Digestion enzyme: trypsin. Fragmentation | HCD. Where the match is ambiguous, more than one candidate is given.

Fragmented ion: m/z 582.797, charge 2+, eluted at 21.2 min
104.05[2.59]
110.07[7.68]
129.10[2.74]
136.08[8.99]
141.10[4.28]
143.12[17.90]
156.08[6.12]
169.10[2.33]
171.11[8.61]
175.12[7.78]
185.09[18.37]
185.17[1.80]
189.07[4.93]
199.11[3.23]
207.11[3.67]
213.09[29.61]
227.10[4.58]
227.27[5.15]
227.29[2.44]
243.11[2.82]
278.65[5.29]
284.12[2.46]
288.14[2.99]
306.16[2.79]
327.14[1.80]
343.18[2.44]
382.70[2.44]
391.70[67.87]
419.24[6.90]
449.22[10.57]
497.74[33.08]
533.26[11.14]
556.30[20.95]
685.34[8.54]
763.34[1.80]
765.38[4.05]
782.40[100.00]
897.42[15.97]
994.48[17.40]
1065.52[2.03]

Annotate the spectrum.
782.40 = y6, 391.70 = y6^2, 497.74 = y8^2, 213.09 = int PD, 556.30 = y4, 185.09 = int PD-CO, 143.12 = a2, 994.48 = y8, 897.42 = y7, 533.26 = y9^2, 449.22 = y7^2, 171.11 = b2, 685.34 = y5, 175.12 = y1, 110.07 = imm(H), 419.24 = y3, 227.10 = int PE, 141.10 = int AP-CO, 765.38 = y6-NH3, 199.11 = int PE-CO, 306.16 = y2, 104.05 = imm(M), 284.12 = int APD, 382.70 = y6-H2O^2, 343.18 = y5^2, 169.10 = int AP, 1065.52 = y9

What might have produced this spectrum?
VAPDPEHLMR
Reliability: 0.99

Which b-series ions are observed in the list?
b2.

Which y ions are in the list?
y1, y2, y3, y4, y5, y6, y7, y8 and y9.

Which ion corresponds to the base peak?
That's y6 at m/z 782.40, in other words the last 6 residues (PEHLMR), charge 1+.

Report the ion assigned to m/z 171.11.
What appears at m/z 171.11 is b2, namely the first 2 residues (VA), charge 1+.